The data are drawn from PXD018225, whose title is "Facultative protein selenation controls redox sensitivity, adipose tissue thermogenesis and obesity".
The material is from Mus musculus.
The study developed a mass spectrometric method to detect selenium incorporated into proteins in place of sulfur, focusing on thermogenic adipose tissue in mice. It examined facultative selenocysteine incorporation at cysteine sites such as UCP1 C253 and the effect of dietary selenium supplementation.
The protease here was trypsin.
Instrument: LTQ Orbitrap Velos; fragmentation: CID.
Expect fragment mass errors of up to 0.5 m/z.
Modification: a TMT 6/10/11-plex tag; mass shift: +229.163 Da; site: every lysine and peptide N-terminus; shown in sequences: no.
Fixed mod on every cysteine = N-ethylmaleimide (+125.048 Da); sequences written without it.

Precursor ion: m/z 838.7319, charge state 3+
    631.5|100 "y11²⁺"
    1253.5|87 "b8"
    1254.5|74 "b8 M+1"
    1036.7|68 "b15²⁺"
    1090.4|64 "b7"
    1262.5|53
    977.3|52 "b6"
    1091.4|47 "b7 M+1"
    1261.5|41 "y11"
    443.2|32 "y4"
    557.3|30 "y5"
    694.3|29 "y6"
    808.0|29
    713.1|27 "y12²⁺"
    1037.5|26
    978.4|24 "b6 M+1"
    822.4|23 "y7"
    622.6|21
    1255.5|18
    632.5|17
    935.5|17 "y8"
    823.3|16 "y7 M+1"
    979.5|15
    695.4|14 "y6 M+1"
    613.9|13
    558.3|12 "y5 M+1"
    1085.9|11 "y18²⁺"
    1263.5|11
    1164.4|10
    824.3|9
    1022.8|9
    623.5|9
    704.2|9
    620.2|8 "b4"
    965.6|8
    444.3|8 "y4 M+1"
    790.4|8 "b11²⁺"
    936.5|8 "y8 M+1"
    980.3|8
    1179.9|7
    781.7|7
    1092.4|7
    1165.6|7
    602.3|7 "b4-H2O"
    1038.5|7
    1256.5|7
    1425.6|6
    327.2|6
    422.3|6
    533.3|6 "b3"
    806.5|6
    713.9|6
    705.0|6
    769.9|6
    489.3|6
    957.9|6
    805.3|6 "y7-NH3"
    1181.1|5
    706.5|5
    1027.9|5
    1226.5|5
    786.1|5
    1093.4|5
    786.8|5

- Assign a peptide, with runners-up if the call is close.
  DMGSCEIYPQTIQHNPNGR (99%)

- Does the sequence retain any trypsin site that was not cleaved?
  Missed sites: 0.

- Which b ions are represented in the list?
  b3, b4, b6, b7, b8, b11 and b15.